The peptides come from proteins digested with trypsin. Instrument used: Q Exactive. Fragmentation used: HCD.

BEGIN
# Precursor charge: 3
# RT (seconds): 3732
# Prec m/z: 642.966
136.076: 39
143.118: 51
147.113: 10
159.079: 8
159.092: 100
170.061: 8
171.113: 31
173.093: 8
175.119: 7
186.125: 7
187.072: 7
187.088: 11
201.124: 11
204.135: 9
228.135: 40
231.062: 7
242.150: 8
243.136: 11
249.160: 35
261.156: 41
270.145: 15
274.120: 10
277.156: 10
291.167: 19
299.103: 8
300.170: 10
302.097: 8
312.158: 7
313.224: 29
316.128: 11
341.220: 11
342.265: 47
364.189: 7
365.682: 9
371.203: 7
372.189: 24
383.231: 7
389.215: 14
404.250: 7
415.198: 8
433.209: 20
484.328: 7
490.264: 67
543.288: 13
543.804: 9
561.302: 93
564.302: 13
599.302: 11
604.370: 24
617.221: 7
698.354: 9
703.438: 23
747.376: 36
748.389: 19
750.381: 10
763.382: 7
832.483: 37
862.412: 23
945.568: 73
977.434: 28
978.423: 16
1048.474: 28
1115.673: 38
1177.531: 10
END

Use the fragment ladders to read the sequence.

Since the precursor at m/z 642.966 has charge 3+, its neutral mass is 1925.876 Da.

y-ion ladder, read starting at the C-terminus, from H2O plus a proton (19.018):
y1 147.113: +128.095 = K
y2 204.135: +57.022 = G
y3 261.156: +57.021 = G
y4 389.215: +128.059 = Q
y5 490.264: +101.049 = T
y6 561.302: +71.038 = A
y7 747.376: +186.074 = W
y8 862.412: +115.036 = D
y9 977.434: +115.022 = D
y10 1048.474: +71.040 = A
y11 1177.531: +129.057 = E
Final y -> MH+: 749.35 = an unread stretch

b ladder, starting at 1.007 for a proton, read from the N-terminus:
b2 277.156: +276.149 = a mass that would fit L/I + Y
b3 364.189: +87.033 = S
b5 564.302: +200.113 = a mass that would fit L/I + S, or T + V
b6 750.381: +186.079 = W

Combined: [gap 276.149]S[gap 200.113]WEADDWATQGGK. These steps give only the mass of each gap.

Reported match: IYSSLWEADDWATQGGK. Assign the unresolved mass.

IY accounts for the 276.149 gap (calc. 276.147).
SL accounts for the 200.113 gap (calc. 200.116).
The peptide's calculated mass is 1925.880 Da.

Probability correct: 99%
Marked peaks:
147.113: y1+
204.135: y2+
261.156: y3+
389.215: y4+
490.264: y5+
561.302: y6+
747.376: y7+
862.412: y8+
977.434: y9+
1048.474: y10+
1177.531: y11+
277.156: b2+
364.189: b3+
564.302: b5+
750.381: b6+
186.125: y2-H2O+
371.203: y4-H2O+
372.189: y4-NH3+
543.288: y6-H2O+
365.682: y7-NH3++
433.209: b4-H2O+
249.160: a2+
159.079: AD-CO internal
173.093: AT internal
187.072: AD internal
201.124: SL internal
231.062: DD internal
300.170: LW internal
302.097: ADD internal
316.128: WE internal
136.076: immonium Y
159.092: immonium W